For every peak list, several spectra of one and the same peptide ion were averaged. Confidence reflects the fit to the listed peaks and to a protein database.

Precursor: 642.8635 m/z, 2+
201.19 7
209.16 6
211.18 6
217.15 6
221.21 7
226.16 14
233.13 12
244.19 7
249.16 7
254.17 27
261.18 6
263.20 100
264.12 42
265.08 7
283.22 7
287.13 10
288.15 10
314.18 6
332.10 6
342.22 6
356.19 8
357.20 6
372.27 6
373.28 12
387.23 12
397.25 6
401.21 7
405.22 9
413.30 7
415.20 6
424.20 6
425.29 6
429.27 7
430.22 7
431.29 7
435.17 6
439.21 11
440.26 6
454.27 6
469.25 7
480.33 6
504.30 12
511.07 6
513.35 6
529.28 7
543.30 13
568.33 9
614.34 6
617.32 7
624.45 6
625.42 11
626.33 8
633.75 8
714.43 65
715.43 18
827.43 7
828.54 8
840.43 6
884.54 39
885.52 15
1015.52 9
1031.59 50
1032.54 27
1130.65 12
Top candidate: GPVFGLPLVEEK
How sure: confident
Formula: C61H97N13O17 | Calculated monoisotopic mass: 1283.7125 Da | Share of listed intensity explained: 46% | Cleavages seen: 9 of 11 | Species: Escherichia coli | Order not fixed by the main ion series: E10-K12
Fragment ions: 226.16 = a3 | 254.17 = b3 | 373.28 = a4 | 387.23 = y3-H2O | 401.21 = b4 | 405.22 = y3 | 430.22 = a5 | 504.30 = y4 | 543.30 = a6 | 614.34 = y11 2+ | 617.32 = y5 | 633.75 = parent-H2O 2+ | 714.43 = y6 | 715.43 = y6 M+1 | 827.43 = y7 | 884.54 = y8 | 885.52 = y8 M+1 | 1031.59 = y9 | 1032.54 = y9 M+1 | 1130.65 = y10

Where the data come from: Sample origin: Escherichia coli. Spectra were acquired by HCD fragmentation. MS2 resolution: low (0.5 m/z tolerance).